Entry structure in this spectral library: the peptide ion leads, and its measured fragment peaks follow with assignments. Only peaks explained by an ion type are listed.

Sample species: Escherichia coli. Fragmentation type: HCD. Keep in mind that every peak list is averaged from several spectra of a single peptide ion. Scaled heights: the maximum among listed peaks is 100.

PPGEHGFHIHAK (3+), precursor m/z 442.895
1132.563 : 2 "y10" | 972.469 : 8 "b9" | 946.498 : 6 "y8" | 859.385 : 10 "b8" | 809.441 : 16 "y7"
752.418 : 4 "y6" | 722.326 : 7 "b7" | 694.330 : 5 "a7" | 625.272 : 8 "internal-PGEHGF" | 615.312 : 31 "y11(2+)"
606.306 : 7 "y11-H2O(2+)" | 605.352 : 10 "y5" | 575.256 : 5 "b6" | 566.786 : 11 "y10(2+)" | 529.269 : 4 "y9-H2O(2+)"
518.236 : 3 "b5" | 478.205 : 9 "internal-PGEHG" | 473.754 : 12 "y8(2+)" | 468.293 : 12 "y4" | 430.196 : 10 "b8(2+)"
421.183 : 9 "internal-PGEH" | 410.543 : 8 "y11(3+)" | 381.178 : 8 "b4" | 355.209 : 33 "y3" | 353.182 : 3 "a4"
337.199 : 9 "y3-H2O" | 322.187 : 5 "internal-IHA" | 303.179 : 7 "y5(2+)" | 288.132 : 6 "b6(2+)" | 284.124 : 11 "internal-PGE"
267.109 : 5 "internal-EH" | 259.622 : 9 "b5(2+)" | 249.098 : 7 "internal-EH-H2O" | 234.124 : 3 "b3-H2O" | 218.150 : 31 "y2"
209.103 : 28 "internal-HA" | 201.123 : 4 "y2-NH3" | 200.139 : 8 "y2-H2O" | 195.113 : 2 "b2" | 195.088 : 5 "internal-HG"
181.109 : 6 "internal-HA-CO" | 177.102 : 2 "b2-H2O" | 155.082 : 14 "internal-PG" | 147.113 : 41 "y1" | 130.087 : 36 "y1-NH3"
129.102 : 60 "y1-H2O" | 127.087 : 5 "internal-PG-CO" | 120.081 : 14 "Imm-F" | 110.072 : 100 "Imm-H" | 102.055 : 6 "Imm-E"
Estimated confidence: 99%

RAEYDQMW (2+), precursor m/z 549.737
894.376 : 23 "b7" | 866.382 : 50 "a7" | 763.336 : 84 "b6" | 746.311 : 8 "b6-NH3" | 735.341 : 10 "a6"
635.278 : 100 "b5" | 618.252 : 6 "b5-NH3" | 617.268 : 3 "b5-H2O" | 520.250 : 14 "b4" | 357.188 : 17 "b3"
336.137 : 16 "y2" | 228.145 : 4 "b2" | 205.097 : 100 "y1" | 187.086 : 3 "y1-H2O" | 159.092 : 53 "Imm-W"
136.076 : 23 "Imm-Y" | 112.087 : 3 "Imm-R-NH3" | 104.053 : 83 "Imm-M" | 102.055 : 14 "Imm-E" | 101.071 : 19 "Imm-Q"
88.040 : 13 "Imm-D" | 84.045 : 43 "Imm-E-H2O"
Estimated confidence: 99%